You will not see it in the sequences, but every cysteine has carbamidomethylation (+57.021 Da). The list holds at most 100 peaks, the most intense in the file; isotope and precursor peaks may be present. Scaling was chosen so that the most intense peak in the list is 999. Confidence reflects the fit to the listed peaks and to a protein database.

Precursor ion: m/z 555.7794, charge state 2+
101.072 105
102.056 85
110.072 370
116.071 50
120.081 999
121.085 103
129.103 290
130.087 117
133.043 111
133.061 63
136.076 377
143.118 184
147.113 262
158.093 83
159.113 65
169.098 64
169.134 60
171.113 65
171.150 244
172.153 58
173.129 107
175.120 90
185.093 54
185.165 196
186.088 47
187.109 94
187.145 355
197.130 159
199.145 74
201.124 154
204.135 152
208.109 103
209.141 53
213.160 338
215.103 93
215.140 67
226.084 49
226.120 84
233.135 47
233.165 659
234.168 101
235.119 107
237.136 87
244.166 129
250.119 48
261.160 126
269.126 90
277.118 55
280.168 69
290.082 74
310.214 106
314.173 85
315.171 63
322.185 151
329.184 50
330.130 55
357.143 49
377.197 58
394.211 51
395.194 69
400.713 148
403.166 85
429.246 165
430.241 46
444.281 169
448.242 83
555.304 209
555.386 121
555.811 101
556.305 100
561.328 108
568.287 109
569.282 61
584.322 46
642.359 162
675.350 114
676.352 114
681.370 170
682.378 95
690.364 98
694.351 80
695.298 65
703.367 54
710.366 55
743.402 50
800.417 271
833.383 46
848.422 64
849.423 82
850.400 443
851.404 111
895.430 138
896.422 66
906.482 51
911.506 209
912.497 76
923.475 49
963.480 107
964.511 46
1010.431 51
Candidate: FLCELATEK
Match confidence: firm
Modifications: only the fixed ones; Monoisotopic mass: 1109.5427 Da; Precursor mass error: +1.4 ppm; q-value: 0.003; Precursor neutral mass: 1109.544 Da; Order not shown by the fragments: T7-E8
Assigned peaks: F immonium = 120.081, a2 = 233.165, y7 = 850.400, y1-H2O = 129.103, y1 = 147.113, b2 = 261.160, y1-NH3 = 130.087, y7 13C = 851.404, C(cam) immonium = 133.043, y5 = 561.328, y8 = 963.480, F immonium 13C = 121.085, a2 13C = 234.168, y6 = 690.364, internal-LCE = 403.166, E immonium = 102.056, internal-ELA = 314.173, y4 = 448.242, y3 = 377.197, y7-NH3 = 833.383

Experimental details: Digested with trypsin. Fragmentation: HCD.